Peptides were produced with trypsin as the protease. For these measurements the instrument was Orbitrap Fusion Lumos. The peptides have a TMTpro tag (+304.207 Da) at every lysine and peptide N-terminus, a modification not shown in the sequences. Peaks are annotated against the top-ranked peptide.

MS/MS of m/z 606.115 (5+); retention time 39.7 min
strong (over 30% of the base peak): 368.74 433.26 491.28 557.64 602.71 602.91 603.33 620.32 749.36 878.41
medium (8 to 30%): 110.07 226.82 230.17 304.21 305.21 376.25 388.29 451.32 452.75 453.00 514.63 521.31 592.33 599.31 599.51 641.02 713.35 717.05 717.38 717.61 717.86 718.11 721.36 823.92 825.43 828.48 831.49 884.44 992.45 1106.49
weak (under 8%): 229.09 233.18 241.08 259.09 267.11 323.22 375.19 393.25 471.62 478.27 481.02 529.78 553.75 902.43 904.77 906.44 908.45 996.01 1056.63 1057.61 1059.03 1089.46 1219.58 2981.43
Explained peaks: 451.32 y1 +K, 304.21 y2(2+) +R, 368.74 y3(2+) +E, 433.26 y4(2+) +E, 471.62 y6(3+) +KD, 514.63 y7(3+) +E, 557.64 y8(3+) +E, 603.33 y9(3+) +H, 641.02 y10(3+) +L, 884.44 y16(3+), 376.25 b1 +A, 491.28 b2 +D, 620.32 b3 +E, 749.36 b4 +E, 878.41 b5 +E, 992.45 b6 +N, 1106.49 b7 +N, 1219.58 b8 +L, 721.36 b13(3+), 1089.46 b7-17, 592.33 a3, 602.71 prec-17(5+), 229.09 NN internal, 241.08 EE-18 internal, 259.09 EE internal, 267.11 HE internal, 110.07 imm H, 305.21 tag ion, 602.91 prec-17(5+) 13C
Top candidate: ADEEENNLHEEKDEERK
Confidence: confident, 99%
Formula: C108[13C]21H207N29[15N]6O47
Calculated monoisotopic mass: 3025.5410 Da
Share of listed intensity explained: 66%
Backbone bonds with an ion: 15 of 16
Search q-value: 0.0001
Observed mass: 3025.539 Da
Residues whose order the peaks leave open: K12-D13